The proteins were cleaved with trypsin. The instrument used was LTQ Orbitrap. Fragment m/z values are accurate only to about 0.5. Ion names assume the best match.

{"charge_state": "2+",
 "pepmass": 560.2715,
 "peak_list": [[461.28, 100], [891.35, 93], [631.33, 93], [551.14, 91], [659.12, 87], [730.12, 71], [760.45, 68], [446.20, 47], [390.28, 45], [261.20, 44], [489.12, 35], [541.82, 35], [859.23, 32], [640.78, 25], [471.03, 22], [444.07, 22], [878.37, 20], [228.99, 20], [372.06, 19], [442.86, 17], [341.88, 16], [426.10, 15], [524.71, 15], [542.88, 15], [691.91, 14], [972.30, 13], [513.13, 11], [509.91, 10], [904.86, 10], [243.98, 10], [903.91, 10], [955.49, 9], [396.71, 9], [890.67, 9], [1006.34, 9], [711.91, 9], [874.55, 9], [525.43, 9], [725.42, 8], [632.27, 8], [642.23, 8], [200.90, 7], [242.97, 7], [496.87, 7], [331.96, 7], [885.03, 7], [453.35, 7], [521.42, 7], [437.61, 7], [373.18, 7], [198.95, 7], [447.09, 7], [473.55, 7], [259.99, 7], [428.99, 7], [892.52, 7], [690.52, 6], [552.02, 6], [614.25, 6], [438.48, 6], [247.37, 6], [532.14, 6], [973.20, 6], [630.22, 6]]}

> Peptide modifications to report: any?
No, nothing to report.

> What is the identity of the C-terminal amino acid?
Lysine (K).

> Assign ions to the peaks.
200.90 -> a2; 228.99 -> b2; 242.97 -> y2-H2O; 243.98 -> y2-NH3; 261.20 -> y2; 331.96 -> a3; 341.88 -> b3-H2O; 390.28 -> y3; 444.07 -> y4-NH3; 446.20 -> y8++; 461.28 -> y4; 471.03 -> b4-H2O; 489.12 -> b4; 532.14 -> a5; 551.14 -> precursor-H2O++; 614.25 -> y6-NH3; 631.33 -> y6; 632.27 -> y6 M+1; 659.12 -> b6; 730.12 -> b7; 760.45 -> y7; 859.23 -> b8; 891.35 -> y8; 892.52 -> y8 M+1; 955.49 -> b9-H2O; 1006.34 -> y9

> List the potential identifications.
LDMEAVAENK - 0.99

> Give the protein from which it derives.
Aldose 1-epimerase (LOC_Os10g06720, Q33AZ5), residues 178 to 187; the same sequence is also encoded elsewhere (other genes: 1).

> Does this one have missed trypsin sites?
Count: 0.